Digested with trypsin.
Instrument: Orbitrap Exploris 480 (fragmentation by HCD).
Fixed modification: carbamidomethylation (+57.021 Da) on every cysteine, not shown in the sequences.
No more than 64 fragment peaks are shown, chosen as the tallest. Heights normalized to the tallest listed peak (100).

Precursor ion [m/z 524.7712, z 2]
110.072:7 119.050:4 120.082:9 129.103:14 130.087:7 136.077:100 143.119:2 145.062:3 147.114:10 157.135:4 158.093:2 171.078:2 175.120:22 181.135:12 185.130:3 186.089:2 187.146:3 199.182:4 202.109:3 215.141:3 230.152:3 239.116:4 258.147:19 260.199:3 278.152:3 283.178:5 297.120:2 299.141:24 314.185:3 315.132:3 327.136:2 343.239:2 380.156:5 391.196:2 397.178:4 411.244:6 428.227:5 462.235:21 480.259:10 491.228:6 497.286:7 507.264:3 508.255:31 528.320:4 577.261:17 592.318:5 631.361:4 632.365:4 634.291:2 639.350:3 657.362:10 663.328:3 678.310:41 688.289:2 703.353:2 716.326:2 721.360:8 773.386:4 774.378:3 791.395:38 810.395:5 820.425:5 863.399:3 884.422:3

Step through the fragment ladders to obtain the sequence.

The neutral mass of the precursor (m/z 524.7712, 2+) is 1047.528 Da.

y series, C-terminal end first, starting from the mass of water plus a proton (19.018):
y1 175.120: +156.102 = R
y3 391.196: +216.076 = a gap, perhaps D + T, or E + S
y4 462.235: +71.039 = A
y5 577.261: +115.026 = D
y6 678.310: +101.049 = T
y7 791.395: +113.085 = L/I
End of the y ladder to MH+: 257.14 = a gap, perhaps E + K, or R + T

For the b series, read from the N-terminus and start from a proton (1.007):
b2 145.062: +144.055 = a gap, perhaps G + S
b3 258.147: +113.085 = L/I

Combined: {144.055}LLTDA{216.076}R. These steps give only the mass of each gap. Read L as L or I.

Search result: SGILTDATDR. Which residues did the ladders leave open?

SG accounts for the 144.055 gap (calc. 144.053).
TD accounts for the 216.076 gap (calc. 216.075).
Total: 1047.520 Da calculated, 1047.528 Da from the precursor.

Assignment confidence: near certain, 99%
Peak assignments:
y_6	678.310
y_7	791.395
y_1	175.120
y_4	462.235
b_3	258.147
y_5	577.261
y_7-H2O	773.386
b_2	145.062
a_3	230.152
y_1-NH3	158.093
y_3	391.196